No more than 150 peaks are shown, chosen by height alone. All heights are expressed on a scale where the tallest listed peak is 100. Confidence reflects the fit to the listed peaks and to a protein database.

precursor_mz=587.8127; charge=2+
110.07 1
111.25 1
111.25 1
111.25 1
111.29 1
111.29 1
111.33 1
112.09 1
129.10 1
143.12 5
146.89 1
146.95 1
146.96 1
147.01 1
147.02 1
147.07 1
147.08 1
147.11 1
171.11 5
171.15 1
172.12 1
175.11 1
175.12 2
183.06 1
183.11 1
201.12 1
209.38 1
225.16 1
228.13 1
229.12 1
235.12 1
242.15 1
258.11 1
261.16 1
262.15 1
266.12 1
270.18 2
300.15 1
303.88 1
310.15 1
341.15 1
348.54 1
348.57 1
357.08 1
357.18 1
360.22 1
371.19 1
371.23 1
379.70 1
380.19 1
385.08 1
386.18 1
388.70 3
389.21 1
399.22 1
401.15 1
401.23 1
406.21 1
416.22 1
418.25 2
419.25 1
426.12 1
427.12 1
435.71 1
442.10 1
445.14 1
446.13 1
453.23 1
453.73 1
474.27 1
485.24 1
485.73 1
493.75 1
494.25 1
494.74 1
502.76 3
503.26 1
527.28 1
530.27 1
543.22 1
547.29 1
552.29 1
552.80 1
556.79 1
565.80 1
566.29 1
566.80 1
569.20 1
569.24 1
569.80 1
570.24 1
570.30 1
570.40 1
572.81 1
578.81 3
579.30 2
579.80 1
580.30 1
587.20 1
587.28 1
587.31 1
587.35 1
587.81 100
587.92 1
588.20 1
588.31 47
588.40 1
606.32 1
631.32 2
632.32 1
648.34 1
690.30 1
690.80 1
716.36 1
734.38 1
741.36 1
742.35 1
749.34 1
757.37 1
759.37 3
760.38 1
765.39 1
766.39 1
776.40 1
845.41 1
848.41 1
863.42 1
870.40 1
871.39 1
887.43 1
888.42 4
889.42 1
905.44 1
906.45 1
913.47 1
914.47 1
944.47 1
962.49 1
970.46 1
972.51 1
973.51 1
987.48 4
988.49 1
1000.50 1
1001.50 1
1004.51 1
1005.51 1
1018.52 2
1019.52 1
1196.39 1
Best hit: AVVEQTERSR
Chance of being right: 0.99
Formula: C47H83N17O18 | Explained intensity: 85% | Backbone bonds with an ion: 9 of 9 | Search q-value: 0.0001 | Order taken from the database: none
Ion assignments: 175.12 [y1], 262.15 [y2], 418.25 [y3], 547.29 [y4], 648.34 [y5], 776.40 [y6], 388.70 [y6²⁺], 905.44 [y7], 453.23 [y7²⁺], 1004.51 [y8], 502.76 [y8²⁺], 552.29 [y9²⁺], 171.11 [b2], 270.18 [b3], 399.22 [b4], 527.28 [b5], 757.37 [b7], 913.47 [b8], 1000.50 [b9], 401.23 [y3-NH3], 530.27 [y4-NH3], 631.32 [y5-NH3], 759.37 [y6-NH3], 379.70 [y6-H2O²⁺], 380.19 [y6-NH3²⁺], 887.43 [y7-H2O], 888.42 [y7-NH3], 987.48 [y8-NH3], 493.75 [y8-H2O²⁺], 494.25 [y8-NH3²⁺], 143.12 [a2], 371.23 [a4], 972.51 [a9], 578.81 [precursor-H2O²⁺], 587.81 [precursor²⁺], 201.12 [internal VE-CO], 229.12 [internal VE], 258.11 [internal EQ], 357.18 [internal VEQ], 112.09 [immonium R-NH3], 172.12 [b2 iso1], 389.21 [y6²⁺ iso1], 419.25 [y3 iso1], 453.73 [y7²⁺ iso1], 494.74 [y8-NH3²⁺ iso1], 503.26 [y8²⁺ iso1], 552.80 [y9²⁺ iso1], 579.30 [precursor-H2O²⁺ iso1], 579.80 [precursor-H2O²⁺ iso2], 580.30 [precursor-H2O²⁺ iso3], 588.31 [precursor²⁺ iso1], 632.32 [y5-NH3 iso1], 760.38 [y6-NH3 iso1], 889.42 [y7-NH3 iso1], 906.45 [y7 iso1], 914.47 [b8 iso1], 973.51 [a9 iso1], 988.49 [y8-NH3 iso1], 1001.50 [b9 iso1], 1005.51 [y8 iso1]

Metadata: The sample derives from Homo sapiens. Conditions of this sample: material: right atrium biopsy; clinical group: mitral valve regurgitation; fraction: 7. Protein digestion was performed with trypsin. Recorded with HCD fragmentation (instrument: Q Exactive).